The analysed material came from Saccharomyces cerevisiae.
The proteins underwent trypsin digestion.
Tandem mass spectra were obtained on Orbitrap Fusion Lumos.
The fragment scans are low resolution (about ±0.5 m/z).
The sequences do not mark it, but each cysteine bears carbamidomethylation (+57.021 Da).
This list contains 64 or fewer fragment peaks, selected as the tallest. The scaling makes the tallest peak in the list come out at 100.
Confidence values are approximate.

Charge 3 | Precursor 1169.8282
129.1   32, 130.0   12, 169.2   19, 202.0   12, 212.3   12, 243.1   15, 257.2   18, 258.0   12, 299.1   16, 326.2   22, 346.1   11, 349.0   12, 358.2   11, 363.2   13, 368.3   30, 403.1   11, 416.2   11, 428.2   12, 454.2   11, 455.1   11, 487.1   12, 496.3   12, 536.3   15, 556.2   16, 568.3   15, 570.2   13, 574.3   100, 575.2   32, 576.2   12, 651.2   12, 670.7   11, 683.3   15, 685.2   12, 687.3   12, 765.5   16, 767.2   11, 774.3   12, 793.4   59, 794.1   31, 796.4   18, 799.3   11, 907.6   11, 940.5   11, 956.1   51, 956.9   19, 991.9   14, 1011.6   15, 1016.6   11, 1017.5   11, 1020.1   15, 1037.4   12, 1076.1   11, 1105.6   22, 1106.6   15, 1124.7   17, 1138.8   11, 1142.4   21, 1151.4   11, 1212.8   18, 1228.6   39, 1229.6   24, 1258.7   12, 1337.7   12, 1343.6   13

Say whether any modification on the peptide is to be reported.
Yes - phosphorylation on S3 and phosphorylation on T5.

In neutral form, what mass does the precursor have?
3506.463 Da, calculated as (m/z − 1.00728) × 3.

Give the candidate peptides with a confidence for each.
FGS[+79.9663]DT[+79.9663]DDDDIDLKPVEGGKDPDNQSLPNSEK
Probability correct: 0.99

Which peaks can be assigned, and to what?
574.3	y(5)+
793.4	y(15)++
956.1	y(18)++
1228.6	y(11)+
129.1	y(1)-H2O+
575.2	y(5)+ isotope
1229.6	y(11)+ isotope
556.2	y(5)-H2O+
1020.1	y(19)++
1343.6	y(12)+
363.2	y(3)+
570.2	b(5)-H3PO4+
687.3	y(6)+
487.1	b(4)+
685.2	b(6)-H3PO4+
774.3	y(7)+
907.6	y(17)++
1016.6	y(9)+
799.3	b(13)++ or b(14)-H3PO4++
346.1	y(3)-NH3+

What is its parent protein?
ATF/CREB activator 2 (CST6, P40535), residues 555 to 585.

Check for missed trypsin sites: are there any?
1 left uncut: after K19.

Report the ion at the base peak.
The peak at m/z 574.3 is assigned to y(5)+, which represents the last 5 residues (PNSEK), charge 1+.

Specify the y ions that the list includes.
y3, y5, y6, y7, y9, y11, y12, y15, y17, y18 and y19.